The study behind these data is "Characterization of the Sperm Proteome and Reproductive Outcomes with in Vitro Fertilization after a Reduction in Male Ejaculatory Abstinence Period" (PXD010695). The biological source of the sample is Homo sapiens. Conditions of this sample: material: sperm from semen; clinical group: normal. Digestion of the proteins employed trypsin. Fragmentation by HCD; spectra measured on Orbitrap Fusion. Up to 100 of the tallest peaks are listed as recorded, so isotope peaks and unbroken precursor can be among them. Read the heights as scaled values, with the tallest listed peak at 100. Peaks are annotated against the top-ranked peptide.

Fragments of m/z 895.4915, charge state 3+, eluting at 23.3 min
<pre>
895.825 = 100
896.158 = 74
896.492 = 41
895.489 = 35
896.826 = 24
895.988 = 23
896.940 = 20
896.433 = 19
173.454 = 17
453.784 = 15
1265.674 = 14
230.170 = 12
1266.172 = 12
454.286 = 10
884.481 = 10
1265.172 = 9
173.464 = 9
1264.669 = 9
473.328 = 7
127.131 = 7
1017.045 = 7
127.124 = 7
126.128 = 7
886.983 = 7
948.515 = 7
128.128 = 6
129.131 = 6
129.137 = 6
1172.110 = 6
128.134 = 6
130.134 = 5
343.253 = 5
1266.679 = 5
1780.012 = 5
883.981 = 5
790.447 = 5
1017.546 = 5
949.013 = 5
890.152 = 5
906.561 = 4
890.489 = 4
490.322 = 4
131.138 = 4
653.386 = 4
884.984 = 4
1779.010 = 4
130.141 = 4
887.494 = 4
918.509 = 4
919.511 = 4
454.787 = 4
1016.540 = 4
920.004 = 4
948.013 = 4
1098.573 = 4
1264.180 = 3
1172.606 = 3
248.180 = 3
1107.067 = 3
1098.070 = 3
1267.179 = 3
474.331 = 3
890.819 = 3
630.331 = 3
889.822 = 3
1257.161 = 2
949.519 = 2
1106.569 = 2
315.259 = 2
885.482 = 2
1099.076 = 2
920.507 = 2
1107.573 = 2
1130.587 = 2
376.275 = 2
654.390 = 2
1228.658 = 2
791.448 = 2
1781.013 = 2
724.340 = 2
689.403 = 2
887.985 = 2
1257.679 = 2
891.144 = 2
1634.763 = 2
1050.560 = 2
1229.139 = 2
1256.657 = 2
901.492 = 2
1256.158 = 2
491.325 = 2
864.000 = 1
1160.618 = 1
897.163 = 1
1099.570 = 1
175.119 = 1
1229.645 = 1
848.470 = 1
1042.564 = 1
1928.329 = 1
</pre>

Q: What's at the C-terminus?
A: That is lysine (K).

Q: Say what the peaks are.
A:
y1+ +K[TMT6plex]	376.28
y2+ +P	473.33
y4+ +SE	689.40
y6+ +QT	918.51
y8+ +PD	1130.59
y17++	1016.54
y18++ +Y	1098.07
b1+ +[TMT6plex]-L	343.25
b2+ +F	490.32
b3+ +Y	653.39
b4+ +H	790.45
b9+	1228.66
b14++	883.98
b15++ +Q	948.01
b18++ +TSE	1106.57
a1+	315.26
precursor-NH3+++	889.82
precursor+++	895.49
tag ion	230.17
reporter ion	126.13
reporter ion	127.12
reporter ion	127.13
reporter ion	128.13
reporter ion	128.13
reporter ion	129.13
reporter ion	129.14
reporter ion	130.13
reporter ion	130.14
reporter ion	131.14
y2+ iso1	474.33
b2+ iso1	491.33
b3+ iso1	654.39
b4+ iso1	791.45
b14++ iso1	884.48
b14++ iso2	884.98
b14++ iso3	885.48
precursor-NH3+++ iso1	890.15
precursor-NH3+++ iso2	890.49
precursor-NH3+++ iso3	890.82
precursor+++ iso1	895.83
precursor+++ iso2	896.16
precursor+++ iso3	896.49
y6+ iso1	919.51
y6+ iso2	920.51
b15++ iso1	948.52
b15++ iso2	949.01
b15++ iso3	949.52
y17++ iso1	1017.05
y17++ iso2	1017.55
y18++ iso1	1098.57
y18++ iso2	1099.08
y18++ iso3	1099.57
b18++ iso1	1107.07
b18++ iso2	1107.57

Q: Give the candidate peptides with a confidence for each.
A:
1. [TMT6plex]-LFYHGPGNLGIRPDQTSEPK[TMT6plex] (prob. 99%)